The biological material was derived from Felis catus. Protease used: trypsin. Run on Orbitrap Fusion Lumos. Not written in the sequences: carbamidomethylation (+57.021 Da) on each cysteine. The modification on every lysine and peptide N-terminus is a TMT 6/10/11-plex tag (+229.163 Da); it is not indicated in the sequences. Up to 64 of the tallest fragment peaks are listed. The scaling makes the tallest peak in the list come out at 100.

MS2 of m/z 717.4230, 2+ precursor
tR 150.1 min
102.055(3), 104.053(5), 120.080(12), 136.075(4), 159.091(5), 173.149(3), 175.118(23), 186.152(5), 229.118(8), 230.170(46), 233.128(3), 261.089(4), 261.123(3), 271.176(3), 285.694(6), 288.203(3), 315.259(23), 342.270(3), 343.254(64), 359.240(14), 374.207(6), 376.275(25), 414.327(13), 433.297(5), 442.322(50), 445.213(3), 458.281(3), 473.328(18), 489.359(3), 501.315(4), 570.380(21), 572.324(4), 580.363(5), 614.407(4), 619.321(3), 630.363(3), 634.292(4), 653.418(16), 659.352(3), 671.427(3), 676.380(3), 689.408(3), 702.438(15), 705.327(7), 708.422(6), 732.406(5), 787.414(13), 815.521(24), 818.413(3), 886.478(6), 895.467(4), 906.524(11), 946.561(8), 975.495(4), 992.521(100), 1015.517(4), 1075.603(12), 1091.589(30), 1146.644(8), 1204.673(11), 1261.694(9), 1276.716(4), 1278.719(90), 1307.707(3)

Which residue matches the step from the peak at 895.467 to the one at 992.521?
A gap of 97.054 fits proline (P), residue mass 97.053.

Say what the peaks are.
y1 = 175.118; y2 = 288.203; y3 = 359.240; y5 = 619.321; y6 = 732.406; y7 = 895.467; y8 = 992.521; y9 = 1091.589; b1 = 343.254; b2 = 442.322; b4 = 702.438; b5 = 815.521; b6 = 946.561; b7 = 1075.603; b8 = 1146.644; y2-NH3 = 271.176; y8-NH3 = 975.495; a1 = 315.259; a2 = 414.327; p-H2O++ = 708.422; internal-PY-CO = 233.128; internal-ME = 261.089; internal-PY = 261.123; internal-PYL = 374.207; internal-LMEA = 445.213; internal-PYLME = 634.292; internal-PYLMEA = 705.327; imm(E) = 102.055; imm(M) = 104.053; imm(Y) = 136.075; intact tag = 230.170

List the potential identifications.
#1 LVPYLMEAIR: 0.99

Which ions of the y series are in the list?
y1, y2, y3, y5, y6, y7, y8 and y9.

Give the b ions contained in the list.
b1, b2, b4, b5, b6, b7 and b8.